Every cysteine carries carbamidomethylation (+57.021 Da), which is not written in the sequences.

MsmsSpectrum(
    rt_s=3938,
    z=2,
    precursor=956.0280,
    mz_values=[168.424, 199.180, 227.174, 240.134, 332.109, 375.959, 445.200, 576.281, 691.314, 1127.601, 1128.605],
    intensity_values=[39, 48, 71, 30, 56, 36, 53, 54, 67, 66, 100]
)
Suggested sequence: ILTDDLLPILIDWENK
Assignment confidence: good, 90%
Elemental formula: C89H143N19O27
Theoretical neutral mass: 1910.0401 Da
Error: +0.7 ppm
Backbone bonds with an ion: 4 of 15
Taxon: Saccharomyces cerevisiae
Measured neutral mass: 1910.041 Da
Ions assigned:
576.281 y4
691.314 y5
1127.601 y9
227.174 b2
199.180 a2
332.109 TDD internal

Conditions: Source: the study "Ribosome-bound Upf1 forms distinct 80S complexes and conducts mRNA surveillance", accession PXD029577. This one is from Saccharomyces cerevisiae. The peptides result from digestion with trypsin.